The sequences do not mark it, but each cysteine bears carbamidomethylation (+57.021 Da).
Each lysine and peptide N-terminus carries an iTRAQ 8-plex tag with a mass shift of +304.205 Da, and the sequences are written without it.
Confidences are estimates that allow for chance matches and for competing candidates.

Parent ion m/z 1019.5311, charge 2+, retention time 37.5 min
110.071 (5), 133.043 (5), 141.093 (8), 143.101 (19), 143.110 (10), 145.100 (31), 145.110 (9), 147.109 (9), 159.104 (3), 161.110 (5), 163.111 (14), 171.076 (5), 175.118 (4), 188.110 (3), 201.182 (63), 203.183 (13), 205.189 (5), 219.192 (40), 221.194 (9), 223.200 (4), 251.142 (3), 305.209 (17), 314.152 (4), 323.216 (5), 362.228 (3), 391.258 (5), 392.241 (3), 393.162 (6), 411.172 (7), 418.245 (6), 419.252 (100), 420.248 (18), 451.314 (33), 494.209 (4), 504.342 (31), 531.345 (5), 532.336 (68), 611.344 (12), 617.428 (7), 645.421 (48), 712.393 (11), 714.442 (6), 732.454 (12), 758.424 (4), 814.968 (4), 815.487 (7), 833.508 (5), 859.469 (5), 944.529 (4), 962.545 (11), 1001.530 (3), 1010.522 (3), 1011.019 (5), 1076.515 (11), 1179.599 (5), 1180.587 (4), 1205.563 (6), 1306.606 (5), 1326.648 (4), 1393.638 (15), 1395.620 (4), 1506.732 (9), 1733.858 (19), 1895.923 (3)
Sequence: NIISTEGCFTCK [99%]
Mods: only the fixed ones; Species: Penaeus vannamei; Order taken from the database: G7-C8
Matched peaks: 451.314 (y1), 611.344 (y2), 712.393 (y3), 859.469 (y4), 1076.515 (y6), 1205.563 (y7), 1306.606 (y8), 1393.638 (y9), 1506.732 (y10), 419.252 (b1), 532.336 (b2), 645.421 (b3), 732.454 (b4), 833.508 (b5), 962.545 (b6), 1179.599 (b8), 1326.648 (b9), 714.442 (b4-H2O), 815.487 (b5-H2O), 944.529 (b6-H2O), 391.258 (a1), 504.342 (a2), 617.428 (a3), 1010.522 (precursor-H2O^2+), 1011.019 (precursor-NH3^2+), 133.043 (Imm-C(cam))

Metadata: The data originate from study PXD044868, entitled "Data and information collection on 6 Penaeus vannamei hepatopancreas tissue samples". Sample: Penaeus vannamei. Experimental condition: material: hepatopancreas; treatment: white spot syndrome virus infection; time: 12 h post infection. For digestion, trypsin was used. Instrument | Q Exactive HF.